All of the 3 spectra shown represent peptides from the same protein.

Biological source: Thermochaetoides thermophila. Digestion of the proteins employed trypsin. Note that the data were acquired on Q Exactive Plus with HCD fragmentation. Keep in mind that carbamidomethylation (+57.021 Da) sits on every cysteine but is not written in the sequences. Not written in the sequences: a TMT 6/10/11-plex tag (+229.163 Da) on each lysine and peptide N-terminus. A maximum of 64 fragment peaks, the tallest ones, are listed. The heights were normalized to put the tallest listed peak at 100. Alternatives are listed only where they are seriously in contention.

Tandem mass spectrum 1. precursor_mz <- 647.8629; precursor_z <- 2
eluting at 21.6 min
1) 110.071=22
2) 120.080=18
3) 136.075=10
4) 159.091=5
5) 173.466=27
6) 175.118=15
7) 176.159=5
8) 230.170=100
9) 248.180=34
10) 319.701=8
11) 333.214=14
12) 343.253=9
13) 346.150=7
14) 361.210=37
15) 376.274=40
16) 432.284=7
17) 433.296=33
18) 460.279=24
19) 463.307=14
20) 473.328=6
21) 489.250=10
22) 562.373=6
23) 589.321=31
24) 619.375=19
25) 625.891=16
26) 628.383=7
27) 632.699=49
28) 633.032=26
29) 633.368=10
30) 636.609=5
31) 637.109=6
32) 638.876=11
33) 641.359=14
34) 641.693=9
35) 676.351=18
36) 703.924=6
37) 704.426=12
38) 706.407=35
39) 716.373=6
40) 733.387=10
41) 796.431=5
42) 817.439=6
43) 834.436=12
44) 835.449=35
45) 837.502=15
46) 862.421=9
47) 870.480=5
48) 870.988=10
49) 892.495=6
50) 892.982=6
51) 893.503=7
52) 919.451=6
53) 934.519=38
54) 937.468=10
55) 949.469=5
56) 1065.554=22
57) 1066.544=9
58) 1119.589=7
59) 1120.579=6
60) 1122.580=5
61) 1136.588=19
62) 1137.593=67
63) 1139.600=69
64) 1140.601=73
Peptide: MVESWGK [almost certain]
Peak assignments: intact tag 230.17 | y1 376.27 | y6 934.52 | b1 361.21 | y4 706.41 | y5 835.45 | y2 433.30 | b3 589.32 | b2 460.28 | y3 619.38 | b4 676.35 | a1 333.21 | a2 432.28 | y5-H2O 817.44 | b6 919.45 | imm(W) 159.09

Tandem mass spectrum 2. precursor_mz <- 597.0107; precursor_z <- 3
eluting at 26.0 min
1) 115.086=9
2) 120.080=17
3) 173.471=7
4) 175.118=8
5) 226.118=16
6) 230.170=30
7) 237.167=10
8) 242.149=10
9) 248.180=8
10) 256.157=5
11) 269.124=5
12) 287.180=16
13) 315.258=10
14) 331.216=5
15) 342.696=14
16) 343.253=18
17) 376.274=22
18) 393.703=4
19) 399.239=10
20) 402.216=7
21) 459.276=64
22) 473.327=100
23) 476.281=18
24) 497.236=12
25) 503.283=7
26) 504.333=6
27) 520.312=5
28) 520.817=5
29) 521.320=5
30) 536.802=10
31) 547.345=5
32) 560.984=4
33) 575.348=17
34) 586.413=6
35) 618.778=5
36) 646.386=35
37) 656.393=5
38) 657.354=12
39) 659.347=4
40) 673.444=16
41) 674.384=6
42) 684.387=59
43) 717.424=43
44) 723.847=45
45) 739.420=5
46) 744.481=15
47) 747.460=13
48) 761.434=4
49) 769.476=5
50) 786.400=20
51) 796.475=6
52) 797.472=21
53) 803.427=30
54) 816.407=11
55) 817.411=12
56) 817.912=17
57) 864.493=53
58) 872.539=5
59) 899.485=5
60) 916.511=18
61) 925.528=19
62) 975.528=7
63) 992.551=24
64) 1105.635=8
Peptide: TQPQLQFAAVSLTR [almost certain]
Peak assignments: b2 459.28 | b4 684.39 | y8 864.49 | y7 717.42 | y6 646.39 | intact tag 230.17 | y9 992.55 | b5 797.47 | b6 925.53 | y4 476.28 | imm(F) 120.08 | y5 575.35 | internal-QP 226.12 | internal-QL 242.15 | y10 1105.64 | y1 175.12 | y9-NH3 975.53 | a4 656.39 | a5 769.48 | b1 331.22

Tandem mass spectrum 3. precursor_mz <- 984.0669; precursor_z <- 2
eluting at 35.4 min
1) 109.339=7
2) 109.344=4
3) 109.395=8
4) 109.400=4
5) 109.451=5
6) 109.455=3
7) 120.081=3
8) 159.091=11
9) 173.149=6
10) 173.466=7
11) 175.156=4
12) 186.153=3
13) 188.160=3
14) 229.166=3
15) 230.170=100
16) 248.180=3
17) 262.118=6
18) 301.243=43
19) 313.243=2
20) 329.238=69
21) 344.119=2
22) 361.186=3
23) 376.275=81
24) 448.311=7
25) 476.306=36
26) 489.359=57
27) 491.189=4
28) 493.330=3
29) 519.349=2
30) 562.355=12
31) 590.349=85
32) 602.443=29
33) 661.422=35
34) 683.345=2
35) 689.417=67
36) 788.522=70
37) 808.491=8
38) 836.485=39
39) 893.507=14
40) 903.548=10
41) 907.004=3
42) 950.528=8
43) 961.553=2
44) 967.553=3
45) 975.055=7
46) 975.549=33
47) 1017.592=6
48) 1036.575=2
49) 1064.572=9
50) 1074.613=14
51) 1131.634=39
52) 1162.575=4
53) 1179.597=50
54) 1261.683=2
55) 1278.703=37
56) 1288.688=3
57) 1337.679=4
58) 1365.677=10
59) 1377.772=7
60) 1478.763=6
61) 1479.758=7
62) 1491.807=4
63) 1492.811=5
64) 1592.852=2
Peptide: VFNVFGGNDWLLK [highly likely]
Peak assignments: intact tag 230.17 | b3 590.35 | y1 376.28 | y4 788.52 | b1 329.24 | b4 689.42 | y2 489.36 | b9 1179.60 | a1 301.24 | y8 1131.63 | b5 836.49 | y9 1278.70 | b2 476.31 | a4 661.42 | prec-NH3 2+ 975.55 | y3 602.44 | y7 1074.61 | b6 893.51 | a3 562.36 | imm(W) 159.09 | y5 903.55 | b10 1365.68 | b8 1064.57 | a5 808.49 | b7 950.53 | a2 448.31 | y10 1377.77 | b11 isotope 1479.76 | prec-H2O 2+ 975.06 | b11 1478.76 | internal-FN 262.12 | y6 1017.59 | y11 isotope 1492.81 | y11 1491.81 | b9-NH3 1162.58 | a10 1337.68 | imm(F) 120.08 | internal-FNV 361.19 | a8 1036.58 | y9-NH3 1261.68 | internal-GGND 344.12

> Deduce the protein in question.
Large ribosomal subunit protein mL50 (CTHT_0044990, G0S991, Chaetomium thermophilum).

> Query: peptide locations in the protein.
VFNVFGGNDWLLK (209-221), MVESWGK (286-292), TQPQLQFAAVSLTR (833-846).

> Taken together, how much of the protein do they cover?
34 of its 1139 residues (3%).